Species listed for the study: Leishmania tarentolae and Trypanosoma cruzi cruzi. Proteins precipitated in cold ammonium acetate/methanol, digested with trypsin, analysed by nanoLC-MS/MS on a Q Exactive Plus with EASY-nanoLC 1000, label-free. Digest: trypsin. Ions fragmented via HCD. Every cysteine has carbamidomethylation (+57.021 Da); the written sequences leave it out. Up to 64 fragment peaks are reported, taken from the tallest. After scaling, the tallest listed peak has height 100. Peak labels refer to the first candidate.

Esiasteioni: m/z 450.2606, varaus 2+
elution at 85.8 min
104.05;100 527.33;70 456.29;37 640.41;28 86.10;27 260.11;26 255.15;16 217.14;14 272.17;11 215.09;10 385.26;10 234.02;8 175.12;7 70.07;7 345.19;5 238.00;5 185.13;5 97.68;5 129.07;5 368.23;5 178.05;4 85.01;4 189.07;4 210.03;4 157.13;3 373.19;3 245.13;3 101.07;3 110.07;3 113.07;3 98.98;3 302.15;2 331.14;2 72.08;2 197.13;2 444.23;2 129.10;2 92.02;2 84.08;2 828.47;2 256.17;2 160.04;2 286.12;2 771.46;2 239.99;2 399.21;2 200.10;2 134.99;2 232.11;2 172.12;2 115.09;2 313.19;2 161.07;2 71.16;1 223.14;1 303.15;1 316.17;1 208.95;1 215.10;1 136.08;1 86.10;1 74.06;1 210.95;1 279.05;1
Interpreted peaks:
175.12	y1
272.17	y2
385.26	y3
456.29	y4
527.33	y5
640.41	y6
771.46	y7
828.47	y8
129.07	b2
260.11	b3
373.19	b4
444.23	b5
255.15	y2-NH3
368.23	y3-NH3
101.07	a2
232.11	a3
345.19	a4
157.13	int(LA-CO)
161.07	int(GM-CO)
185.13	int(LA)
189.07	int(GM)
217.14	int(ML-CO)
245.13	int(ML)
256.17	int(LAA)
302.15	int(GML)
316.17	int(MLA)
70.07	P immonium
86.10	L/I immonium
104.05	M immonium
Assignment: AGMLAALPR - high
Monoisotopic mass: 898.5059 Da; Intensity explained: 82%; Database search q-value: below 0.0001; Protein: Uncharacterized protein (LtaPh_2009600, A0A640KKF8); Protein positions: 461-469; Taxon: Leishmania tarentolae; Neutral mass: 898.507 Da; Order not fixed by the main ion series: none